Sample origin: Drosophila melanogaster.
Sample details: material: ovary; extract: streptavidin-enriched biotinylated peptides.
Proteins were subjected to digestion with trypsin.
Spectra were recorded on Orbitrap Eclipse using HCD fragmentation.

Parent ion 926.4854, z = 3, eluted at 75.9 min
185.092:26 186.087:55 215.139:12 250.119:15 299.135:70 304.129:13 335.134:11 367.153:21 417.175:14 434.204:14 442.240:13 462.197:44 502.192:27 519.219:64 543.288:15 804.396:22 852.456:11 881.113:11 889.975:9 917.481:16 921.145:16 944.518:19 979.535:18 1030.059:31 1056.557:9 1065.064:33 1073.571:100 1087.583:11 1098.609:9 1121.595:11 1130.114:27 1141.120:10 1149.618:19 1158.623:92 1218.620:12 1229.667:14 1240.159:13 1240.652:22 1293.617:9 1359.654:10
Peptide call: (ac)-AANYGISTAALRSQLMGLINFTGTHK
How sure: 99%
Could also be: none in contention
Chemical formula: C122H197N35O37S | Calculated monoisotopic mass: 2776.4330 Da | Precursor mass error: +0.5 ppm | Matched intensity: 79% | Cleavages seen: 13 of 25 | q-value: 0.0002 | Protein: COP9 signalosome complex subunit 4 (CSN4, Q9V345) | Location: 2-27 | Organism: Drosophila melanogaster | Precursor neutral mass: 2776.434 Da | Order taken from the database: A1-A2, A9-L15, G17-L18, N20-F21, G23-K26
Annotated peaks:
  442.240 y_4+
  543.288 y_5+
  804.396 y_7+
  917.481 y_8+
  1087.583 y_10+
  1218.620 y_11+
  979.535 y_18++
  1030.059 y_19++
  1073.571 y_20++
  1130.114 y_21++
  1158.623 y_22++
  1240.159 y_23++
  185.092 b_2+
  299.135 b_3+
  462.197 b_4+
  519.219 b_5+
  1065.064 y_20-NH3++
  1121.595 y_21-NH3++
  1149.618 y_22-H2O++
  502.192 b_5-NH3+
  434.204 a_4+
  186.087 int(AN)
  335.134 int(NYG)
  1240.652 y_23++ 13C